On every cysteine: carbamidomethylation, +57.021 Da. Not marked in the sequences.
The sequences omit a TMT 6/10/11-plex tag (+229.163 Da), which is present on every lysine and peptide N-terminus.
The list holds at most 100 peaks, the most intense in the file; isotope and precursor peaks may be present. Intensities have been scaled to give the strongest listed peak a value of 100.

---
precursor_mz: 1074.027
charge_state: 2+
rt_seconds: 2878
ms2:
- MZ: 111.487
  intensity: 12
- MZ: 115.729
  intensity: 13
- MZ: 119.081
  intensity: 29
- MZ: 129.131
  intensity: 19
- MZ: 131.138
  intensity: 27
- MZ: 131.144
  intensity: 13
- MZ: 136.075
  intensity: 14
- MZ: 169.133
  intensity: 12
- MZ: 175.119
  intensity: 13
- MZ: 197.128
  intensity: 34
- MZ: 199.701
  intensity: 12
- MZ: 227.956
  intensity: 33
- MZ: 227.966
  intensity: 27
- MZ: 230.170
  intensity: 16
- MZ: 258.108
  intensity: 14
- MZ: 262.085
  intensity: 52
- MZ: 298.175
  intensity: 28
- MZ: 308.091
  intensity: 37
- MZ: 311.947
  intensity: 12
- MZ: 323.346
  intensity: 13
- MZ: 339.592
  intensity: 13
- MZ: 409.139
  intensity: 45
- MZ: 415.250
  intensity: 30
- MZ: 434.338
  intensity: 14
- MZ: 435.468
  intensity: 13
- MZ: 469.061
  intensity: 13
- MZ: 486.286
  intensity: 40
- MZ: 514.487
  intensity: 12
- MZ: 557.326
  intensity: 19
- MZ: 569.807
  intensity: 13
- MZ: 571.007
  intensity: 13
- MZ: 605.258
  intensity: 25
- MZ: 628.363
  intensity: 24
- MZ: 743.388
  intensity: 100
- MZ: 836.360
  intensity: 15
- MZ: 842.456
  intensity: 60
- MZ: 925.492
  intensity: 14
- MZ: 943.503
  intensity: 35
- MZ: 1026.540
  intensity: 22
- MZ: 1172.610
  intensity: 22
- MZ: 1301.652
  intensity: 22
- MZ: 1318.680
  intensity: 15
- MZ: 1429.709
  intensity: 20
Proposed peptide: NAAAADVTTQEQLPVTCE, probability 99%
Matched intensity: 71%
Cleavages seen: 13 of 17
Source protein: A-kinase anchor protein 200 (Akap200, Q9VLL3)
Protein's organism: Drosophila melanogaster
Observed mass: 2146.039 Da
Labelled peaks: 129.131 reporter ion, 131.138 reporter ion, 131.144 reporter ion, 169.133 int PV-28, 197.128 int PV, 230.170 whole tag, 258.108 int QE, 262.085 int TC, 298.175 int PVT, 308.091 y2, 409.139 y3, 415.250 b2, 486.286 b3, 557.326 b4, 605.258 y5, 628.363 b5, 743.388 b6, 842.456 b7, 925.492 b8-18, 943.503 b8, 1026.540 b9-18, 1172.610 b10, 1301.652 b11, 1429.709 b12

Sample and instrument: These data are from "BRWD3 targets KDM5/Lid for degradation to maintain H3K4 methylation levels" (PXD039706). Species: Drosophila melanogaster. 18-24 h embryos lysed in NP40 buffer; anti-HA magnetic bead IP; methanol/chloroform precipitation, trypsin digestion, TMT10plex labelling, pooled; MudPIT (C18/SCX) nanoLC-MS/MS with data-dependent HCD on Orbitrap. The peptides result from digestion with trypsin. The instrument in this experiment was Orbitrap Fusion; ions were fragmented by HCD.